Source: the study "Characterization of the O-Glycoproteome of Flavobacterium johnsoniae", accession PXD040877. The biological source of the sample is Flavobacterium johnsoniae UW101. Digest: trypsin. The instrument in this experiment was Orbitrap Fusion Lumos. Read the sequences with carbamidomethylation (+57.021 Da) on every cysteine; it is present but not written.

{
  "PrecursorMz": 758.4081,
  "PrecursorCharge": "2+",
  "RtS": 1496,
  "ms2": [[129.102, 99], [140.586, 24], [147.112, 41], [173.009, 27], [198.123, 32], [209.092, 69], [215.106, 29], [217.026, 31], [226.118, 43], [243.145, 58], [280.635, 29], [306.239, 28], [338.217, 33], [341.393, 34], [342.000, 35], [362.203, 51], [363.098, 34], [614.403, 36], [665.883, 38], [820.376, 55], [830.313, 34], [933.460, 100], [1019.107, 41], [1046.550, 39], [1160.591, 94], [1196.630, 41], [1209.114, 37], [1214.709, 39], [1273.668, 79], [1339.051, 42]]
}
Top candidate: NKLNLINSEQSQK [0.99]
PTMs: none; Molecular formula: C63H110N20O23; Calculated mass: 1514.8053 Da; Mass error: -2.4 ppm; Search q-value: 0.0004; Neutral mass: 1514.802 Da
Assignments: y1 = 147.11; y3 = 362.20; y7 = 820.38; y8 = 933.46; y9 = 1046.55; y10 = 1160.59; y11 = 1273.67; b2 = 243.15; y1-H2O = 129.10; b2-NH3 = 226.12; b3-H2O = 338.22